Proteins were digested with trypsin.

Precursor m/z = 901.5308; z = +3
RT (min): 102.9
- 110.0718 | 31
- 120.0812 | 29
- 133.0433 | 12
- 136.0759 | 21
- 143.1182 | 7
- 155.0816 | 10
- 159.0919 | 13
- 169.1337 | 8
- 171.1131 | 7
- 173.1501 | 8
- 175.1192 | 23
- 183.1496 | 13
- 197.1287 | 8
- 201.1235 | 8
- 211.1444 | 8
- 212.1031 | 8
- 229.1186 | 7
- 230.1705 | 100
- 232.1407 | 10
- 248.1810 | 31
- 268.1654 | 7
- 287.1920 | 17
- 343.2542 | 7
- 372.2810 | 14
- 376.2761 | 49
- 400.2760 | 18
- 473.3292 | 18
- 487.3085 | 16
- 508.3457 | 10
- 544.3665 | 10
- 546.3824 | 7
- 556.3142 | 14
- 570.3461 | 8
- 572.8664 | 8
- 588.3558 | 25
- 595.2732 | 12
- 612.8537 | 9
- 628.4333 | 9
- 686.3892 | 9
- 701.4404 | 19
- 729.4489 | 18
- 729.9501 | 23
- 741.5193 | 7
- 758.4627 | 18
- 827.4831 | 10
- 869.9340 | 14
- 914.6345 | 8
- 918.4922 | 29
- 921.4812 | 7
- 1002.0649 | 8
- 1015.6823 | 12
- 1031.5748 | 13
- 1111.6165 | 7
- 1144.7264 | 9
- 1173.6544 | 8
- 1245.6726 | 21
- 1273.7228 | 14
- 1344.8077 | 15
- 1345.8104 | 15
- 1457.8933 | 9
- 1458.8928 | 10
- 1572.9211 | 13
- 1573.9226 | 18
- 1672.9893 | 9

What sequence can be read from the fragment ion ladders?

With m/z 901.5308 and charge 3+, the precursor has a neutral mass of 2701.571 Da.

Series: y; read from: C-terminus; start: water plus a proton (19.018):
y1 376.2761: +357.2583 = K(+229.16)
y? 914.6345: +538.3584 = a gap (residues unknown)
y? 1015.6823: +101.0478 = T
y? 1144.7264: +129.0441 = E
y? 1344.8077: +200.0813 = possibly A + E (order not shown)
y? 1457.8933: +113.0856 = L/I
y? 1572.9211: +115.0278 = D
Going from the last y ion to the whole peptide (MH+): 1129.66 = a gap (residues unknown)

b ladder, starting at 1.007 for a proton, read from the N-terminus:
b1 287.1920: +286.1847 = G with the terminal +229.16
b2 400.2760: +113.0840 = L/I
b3 487.3085: +87.0325 = S
b4 588.3558: +101.0473 = T
b5 701.4404: +113.0846 = L/I
b6 758.4627: +57.0223 = G
b7 918.4922: +160.0295 = C(+57.02)
b8 1031.5748: +113.0826 = L/I
b10 1245.6726: +214.0978 = possibly D + V (order not shown)

Across the two ladders, b 1031.5748 to the complement of y 1572.9211: 99.09 = V

Combined: (+229.16)-GLSTLGC(+57.02)LVDL<gap 200.0813>ET<gap 538.3584>K(+229.16). These steps give only the mass of each gap. L = Leu or Ile.

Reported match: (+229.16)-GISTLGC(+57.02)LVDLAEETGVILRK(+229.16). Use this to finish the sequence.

AE accounts for the 200.0813 gap (calc. 200.080).
GVILR accounts for the 538.3584 gap (calc. 538.359).
The whole peptide comes to 2701.545 Da, against 2701.571 measured.

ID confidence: 90%
Peak labels:
133.0433 immonium C(cam)
230.1705 whole tag
287.1920 b1
372.2810 a2
376.2761 y1
400.2760 b2
487.3085 b3
508.3457 y7^2
570.3461 b4-18
572.8664 y8^2
588.3558 b4
628.4333 y3-17
701.4404 b5
729.4489 y11^2
729.9501 y11^2 M+1
741.5193 y4-17
758.4627 b6
914.6345 y6
918.4922 b7
1015.6823 y7
1031.5748 b8
1144.7264 y8
1245.6726 b10
1344.8077 y10
1345.8104 y10 M+1
1457.8933 y11
1458.8928 y11 M+1
1572.9211 y12
1573.9226 y12 M+1